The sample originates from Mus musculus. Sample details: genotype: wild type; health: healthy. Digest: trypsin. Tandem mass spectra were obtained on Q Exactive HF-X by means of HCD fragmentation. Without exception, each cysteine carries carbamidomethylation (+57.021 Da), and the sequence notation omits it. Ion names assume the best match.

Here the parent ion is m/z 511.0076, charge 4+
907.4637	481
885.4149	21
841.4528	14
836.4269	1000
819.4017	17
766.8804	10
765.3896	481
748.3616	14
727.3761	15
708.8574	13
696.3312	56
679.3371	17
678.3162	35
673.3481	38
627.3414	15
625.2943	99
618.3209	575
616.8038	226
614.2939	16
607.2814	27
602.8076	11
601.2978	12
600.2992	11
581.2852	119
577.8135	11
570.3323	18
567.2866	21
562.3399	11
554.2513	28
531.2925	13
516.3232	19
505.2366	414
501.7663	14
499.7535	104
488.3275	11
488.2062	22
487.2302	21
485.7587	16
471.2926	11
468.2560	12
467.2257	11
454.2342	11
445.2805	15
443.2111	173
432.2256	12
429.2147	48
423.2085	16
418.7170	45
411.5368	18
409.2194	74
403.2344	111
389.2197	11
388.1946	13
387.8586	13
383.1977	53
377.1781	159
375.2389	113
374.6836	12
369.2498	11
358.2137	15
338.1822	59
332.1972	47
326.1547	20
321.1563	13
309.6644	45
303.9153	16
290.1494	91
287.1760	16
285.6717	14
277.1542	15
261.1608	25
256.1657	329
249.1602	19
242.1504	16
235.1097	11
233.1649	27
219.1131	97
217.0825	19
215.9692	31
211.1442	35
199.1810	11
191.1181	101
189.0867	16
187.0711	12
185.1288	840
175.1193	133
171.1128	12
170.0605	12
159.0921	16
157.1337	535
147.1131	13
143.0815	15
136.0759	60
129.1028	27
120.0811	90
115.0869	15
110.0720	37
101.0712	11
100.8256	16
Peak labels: immonium H 110.0720; immonium Y 136.0759; y1 175.1193; y2-NH3 321.1563; b5++ 326.1547; y2 338.1822; b6++ 374.6836; b9+++ 387.8586; b9+++ 13C 388.1946; y3 409.2194; b10+++ 411.5368; b3 423.2085; b7++ 443.2111; b8++ 499.7535; b4 554.2513; b9++ 581.2852; y5-H2O 607.2814; b10++ 616.8038; y5 625.2943; b11++ 673.3481; y6-H2O 678.3162; y6 696.3312; b12++ 708.8574; b6 748.3616; b7 885.4149
Top candidate: RHEMPPHIYAIADTAYR, firm
Chemical formula: C91H137N27O25S; Calculated mass: 2040.0000 Da; Precursor error: +0.7 ppm; Intensity explained: 18%; Cleavages seen: 13 of 16; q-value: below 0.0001; From protein: Myosin-11 (Myh11, O08638); Residues: 147-163; Measured neutral mass: 2040.001 Da; Order taken from the database: R1-E3, D13-T14